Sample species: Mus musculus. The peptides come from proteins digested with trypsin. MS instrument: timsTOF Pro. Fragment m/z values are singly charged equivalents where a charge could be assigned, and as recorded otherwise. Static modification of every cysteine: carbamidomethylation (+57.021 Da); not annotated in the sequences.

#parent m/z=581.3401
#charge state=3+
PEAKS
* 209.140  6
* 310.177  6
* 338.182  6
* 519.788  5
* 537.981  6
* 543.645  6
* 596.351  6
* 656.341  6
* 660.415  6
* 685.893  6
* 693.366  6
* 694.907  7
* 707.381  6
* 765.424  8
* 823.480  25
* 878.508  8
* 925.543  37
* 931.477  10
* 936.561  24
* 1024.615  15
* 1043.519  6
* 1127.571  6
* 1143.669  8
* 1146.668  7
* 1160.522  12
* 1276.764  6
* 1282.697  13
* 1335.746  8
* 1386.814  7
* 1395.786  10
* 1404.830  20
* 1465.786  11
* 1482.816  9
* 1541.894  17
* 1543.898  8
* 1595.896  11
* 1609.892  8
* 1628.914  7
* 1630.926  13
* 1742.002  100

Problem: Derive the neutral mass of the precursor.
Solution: 1740.998 Da, from (m/z − 1.00728) × 3.

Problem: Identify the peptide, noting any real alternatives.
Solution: LSHQLQVLYRPFLK
P(correct): 0.99

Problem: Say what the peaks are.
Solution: y5 = 660.415 | y6 = 823.480 | y7 = 936.561 | y10 = 1276.764 | y11 = 1404.830 | y12 = 1541.894 | y13 = 1628.914 | y13+++ = 543.645 | b3 = 338.182 | b6 = 707.381 | b11 = 1335.746 | b12 = 1482.816 | b13 = 1595.896 | y9-NH3 = 1146.668 | b12-NH3 = 1465.786 | prec = 1742.002